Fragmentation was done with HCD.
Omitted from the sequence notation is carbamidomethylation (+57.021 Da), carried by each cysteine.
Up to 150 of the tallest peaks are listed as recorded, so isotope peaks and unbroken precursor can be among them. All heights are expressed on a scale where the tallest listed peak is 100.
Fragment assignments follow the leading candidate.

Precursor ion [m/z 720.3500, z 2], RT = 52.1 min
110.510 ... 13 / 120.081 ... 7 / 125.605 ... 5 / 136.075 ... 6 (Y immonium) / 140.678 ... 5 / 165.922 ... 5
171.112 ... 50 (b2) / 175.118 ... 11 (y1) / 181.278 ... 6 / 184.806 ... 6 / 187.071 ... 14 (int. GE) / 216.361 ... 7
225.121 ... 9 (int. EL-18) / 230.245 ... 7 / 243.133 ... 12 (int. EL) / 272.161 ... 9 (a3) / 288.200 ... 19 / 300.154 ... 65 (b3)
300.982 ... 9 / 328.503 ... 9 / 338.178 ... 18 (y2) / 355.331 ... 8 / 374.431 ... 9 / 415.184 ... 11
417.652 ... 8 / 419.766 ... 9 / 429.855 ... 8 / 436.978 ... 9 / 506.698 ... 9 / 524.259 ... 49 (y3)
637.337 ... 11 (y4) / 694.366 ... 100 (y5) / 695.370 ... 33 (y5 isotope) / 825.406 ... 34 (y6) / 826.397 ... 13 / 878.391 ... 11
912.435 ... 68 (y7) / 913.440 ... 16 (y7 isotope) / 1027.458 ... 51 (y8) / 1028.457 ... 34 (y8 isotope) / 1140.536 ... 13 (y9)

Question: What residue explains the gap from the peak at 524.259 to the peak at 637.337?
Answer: The gap comes to 113.078. The residue that fits is leucine or isoleucine (L/I), residue mass 113.084.

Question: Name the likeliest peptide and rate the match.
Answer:
1. IGELN(deam)SMGIWYR 0.99

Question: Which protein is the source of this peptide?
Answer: Multivesicular body subunit 12B (MVB12B, Q9H7P6), residues 179 to 190.

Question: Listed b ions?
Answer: b2 and b3.

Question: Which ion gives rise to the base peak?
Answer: m/z 694.366 is y5: the last 5 residues (GIWYR), charge 1+.